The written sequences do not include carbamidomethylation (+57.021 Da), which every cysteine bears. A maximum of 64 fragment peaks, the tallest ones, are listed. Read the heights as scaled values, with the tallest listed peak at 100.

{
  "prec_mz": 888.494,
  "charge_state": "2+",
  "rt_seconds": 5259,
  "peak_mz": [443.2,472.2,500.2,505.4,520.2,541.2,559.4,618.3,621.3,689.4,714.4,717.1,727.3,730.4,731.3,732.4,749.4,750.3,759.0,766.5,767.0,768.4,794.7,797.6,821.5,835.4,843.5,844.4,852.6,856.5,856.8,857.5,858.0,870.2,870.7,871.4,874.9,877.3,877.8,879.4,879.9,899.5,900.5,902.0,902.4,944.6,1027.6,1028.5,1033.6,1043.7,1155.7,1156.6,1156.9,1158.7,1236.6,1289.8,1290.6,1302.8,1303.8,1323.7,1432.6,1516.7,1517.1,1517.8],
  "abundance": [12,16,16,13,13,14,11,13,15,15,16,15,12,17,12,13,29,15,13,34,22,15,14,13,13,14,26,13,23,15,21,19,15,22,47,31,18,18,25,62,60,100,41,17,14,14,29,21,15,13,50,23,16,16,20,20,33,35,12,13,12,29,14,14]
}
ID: LMTQFGAKPLAMQVLK
Match confidence: very high, 99%
Modifications: none
Elemental formula: C81H138N20O20S2
Calculated monoisotopic mass: 1774.9838 Da
Backbone bonds with an ion: 9 of 15
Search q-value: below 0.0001
Taxon: Prymnesium parvum
Precursor neutral mass: 1774.973 Da
Order not fixed by the main ion series: L1-M2, T3-Q4, G6-A7, P9-L10, Q13-V14, L15-K16
Peak labels:
y5 618.3
b5 621.3
y6 689.4
b7-NH3 732.4
b7 749.4
b7 isotope 750.3
y14++ 766.5
p-H2O++ 879.4
y8 899.5
y8 isotope 900.5
y9 1027.6
y9 isotope 1028.5
y11 1155.7
y11 isotope 1156.6
b11 1158.7
b12 1289.8
y12 1302.8
y12 isotope 1303.8
b14 1516.7

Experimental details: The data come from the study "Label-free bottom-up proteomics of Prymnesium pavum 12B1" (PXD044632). Organism: Prymnesium parvum. Conditions of this sample: strain: 12B1; material: lyophilized cell pellet; extract: tryptic peptides (urea/SDS lysate). The sample was digested using trypsin. For these measurements the instrument was Orbitrap Fusion and fragmentation was done by CID. Fragment masses are of low resolution, good to about 0.5 m/z.